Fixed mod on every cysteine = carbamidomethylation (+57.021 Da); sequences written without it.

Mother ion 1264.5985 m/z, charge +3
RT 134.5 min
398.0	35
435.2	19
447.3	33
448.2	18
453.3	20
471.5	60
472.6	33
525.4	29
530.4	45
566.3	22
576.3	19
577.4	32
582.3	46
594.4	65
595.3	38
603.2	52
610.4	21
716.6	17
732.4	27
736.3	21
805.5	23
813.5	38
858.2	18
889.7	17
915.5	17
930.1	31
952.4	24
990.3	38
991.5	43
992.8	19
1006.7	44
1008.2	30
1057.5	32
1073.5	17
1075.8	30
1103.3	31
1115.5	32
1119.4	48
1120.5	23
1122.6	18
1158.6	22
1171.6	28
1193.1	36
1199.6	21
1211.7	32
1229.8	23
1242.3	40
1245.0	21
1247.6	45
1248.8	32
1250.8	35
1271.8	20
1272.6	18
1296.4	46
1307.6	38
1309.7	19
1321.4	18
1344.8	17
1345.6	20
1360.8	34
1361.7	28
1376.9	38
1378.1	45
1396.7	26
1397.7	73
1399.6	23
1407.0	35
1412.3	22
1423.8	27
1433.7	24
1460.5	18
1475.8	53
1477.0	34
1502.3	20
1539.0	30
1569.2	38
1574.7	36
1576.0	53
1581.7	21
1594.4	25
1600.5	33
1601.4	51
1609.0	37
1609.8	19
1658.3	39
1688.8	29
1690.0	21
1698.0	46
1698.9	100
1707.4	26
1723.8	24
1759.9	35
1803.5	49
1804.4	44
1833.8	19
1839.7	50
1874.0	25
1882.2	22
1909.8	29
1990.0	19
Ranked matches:
  YSM[Oxidation]PVPMM[Oxidation]NIINGGEHADNNVDIQEFMIQPVGAK - 60%
  YSM[Oxidation]PVPM[Oxidation]MNIINGGEHADNNVDIQEFMIQPVGAK - 25%
Measured neutral mass: 3790.774 Da
Assignments (top candidate):
* 594.4 = b5
* 1475.8 = y13
* 1119.4 = y10
* 1698.0 = y31++
* 1247.6 = y11
* 1242.3 = y23++
* 1574.7 = y14
* 398.0 = b3
* 1360.8 = y12
* 1248.8 = y11 isotope
* 1688.8 = y15
* 1361.7 = y12 isotope
* 1423.8 = b12
* 1120.5 = y10 isotope
* 566.3 = a5
* 1412.3 = y26++
* 1690.0 = y15 isotope
* 453.3 = y5-H2O
* 576.3 = b5-H2O
* 1990.0 = b18
* 1309.7 = b11

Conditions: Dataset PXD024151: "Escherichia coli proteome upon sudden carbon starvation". The sample under study is from Escherichia coli. Experimental condition: material: cells. Digestion enzyme: trypsin. Peptides were fragmented with CID and the spectra were recorded on LTQ Orbitrap Elite. Fragment masses are of low resolution, good to about 0.5 m/z.